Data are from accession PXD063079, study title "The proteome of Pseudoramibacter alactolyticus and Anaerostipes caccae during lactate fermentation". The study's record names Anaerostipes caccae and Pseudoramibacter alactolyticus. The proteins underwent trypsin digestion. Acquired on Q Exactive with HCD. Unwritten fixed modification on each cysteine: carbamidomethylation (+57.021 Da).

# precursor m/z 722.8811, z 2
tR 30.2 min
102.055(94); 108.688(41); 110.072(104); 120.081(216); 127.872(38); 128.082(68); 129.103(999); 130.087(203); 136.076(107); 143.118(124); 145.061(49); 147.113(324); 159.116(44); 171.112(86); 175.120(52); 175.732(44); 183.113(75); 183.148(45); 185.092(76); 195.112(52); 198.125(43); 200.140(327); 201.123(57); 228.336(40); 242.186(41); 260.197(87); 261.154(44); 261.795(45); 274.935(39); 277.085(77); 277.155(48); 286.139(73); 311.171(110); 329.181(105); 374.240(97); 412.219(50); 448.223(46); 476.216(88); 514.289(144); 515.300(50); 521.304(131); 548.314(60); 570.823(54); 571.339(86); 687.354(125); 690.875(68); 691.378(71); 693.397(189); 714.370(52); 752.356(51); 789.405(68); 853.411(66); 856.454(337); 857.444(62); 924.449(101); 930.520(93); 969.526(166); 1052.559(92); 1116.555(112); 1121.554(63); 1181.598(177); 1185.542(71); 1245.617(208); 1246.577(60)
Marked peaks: 147.11 y1; 260.20 y2; 374.24 y3; 521.30 y4; 693.40 y6; 856.45 y7; 969.53 y8; 1116.56 y9; 1245.62 y10; 687.35 y11++; 200.14 b2; 329.18 b3; 476.22 b4; 752.36 b6; 853.41 b7; 924.45 b8; 1185.54 b10; 129.10 y1-H2O; 130.09 y1-NH3; 242.19 y2-H2O; 183.11 b2-NH3; 311.17 b3-H2O; 412.22 b4-CH4SO; 1121.55 b10-CH4SO; 448.22 a4; 690.88 prec-CH4SO++; 714.37 prec-NH3++; 277.09 int(EM(ox)); 277.16 int(IY); 102.06 imm. E; 120.08 imm. F; 136.08 imm. Y; 691.38 prec-CH4SO++ iso1
Rank 1: AKEM(ox)IYTAFNIK
Posterior probability: 99%
Modifications: oxidation on M4
Error: +3.1 ppm
Share of listed intensity explained: 70%
Bond coverage: 11 of 11
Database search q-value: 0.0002
Order not fixed by the main ion series: none